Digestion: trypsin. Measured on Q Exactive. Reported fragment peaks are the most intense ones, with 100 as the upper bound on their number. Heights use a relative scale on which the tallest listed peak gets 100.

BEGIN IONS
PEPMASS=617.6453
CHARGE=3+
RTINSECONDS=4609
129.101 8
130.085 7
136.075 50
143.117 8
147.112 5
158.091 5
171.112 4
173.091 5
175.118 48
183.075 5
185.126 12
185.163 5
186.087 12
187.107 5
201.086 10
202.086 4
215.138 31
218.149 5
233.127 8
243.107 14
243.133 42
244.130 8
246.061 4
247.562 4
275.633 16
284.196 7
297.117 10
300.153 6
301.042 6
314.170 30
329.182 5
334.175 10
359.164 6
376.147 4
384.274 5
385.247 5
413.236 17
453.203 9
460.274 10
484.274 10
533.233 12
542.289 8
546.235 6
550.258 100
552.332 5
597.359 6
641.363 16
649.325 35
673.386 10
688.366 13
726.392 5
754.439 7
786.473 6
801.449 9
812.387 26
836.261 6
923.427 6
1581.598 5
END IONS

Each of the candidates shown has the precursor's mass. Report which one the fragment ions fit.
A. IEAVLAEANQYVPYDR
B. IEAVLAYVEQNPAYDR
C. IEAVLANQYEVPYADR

Candidate A. Count the b and y ions that match: 11 for A, 6 for B and 5 for C.

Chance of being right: 0.99
Annotation: [(136.075, "imm. Y"), (143.117, "internal AV-CO"), (158.091, "y1-NH3+"), (171.112, "internal AV"), (173.091, "internal EA-CO"), (175.118, "y1+"), (183.075, "internal EA-H2O"), (185.126, "internal LA"), (186.087, "internal AN"), (201.086, "internal EA"), (215.138, "a2+"), (243.107, "internal NQ"), (243.133, "b2+"), (275.633, "y4++"), (284.196, "internal AVL"), (300.153, "internal EAV"), (314.170, "b3+"), (376.147, "internal PYD"), (413.236, "b4+"), (453.203, "y3+"), (533.233, "y4-NH3+"), (550.258, "y4+"), (597.359, "b6+"), (649.325, "y5+"), (726.392, "b7+"), (812.387, "y6+"), (923.427, "y7-NH3+")]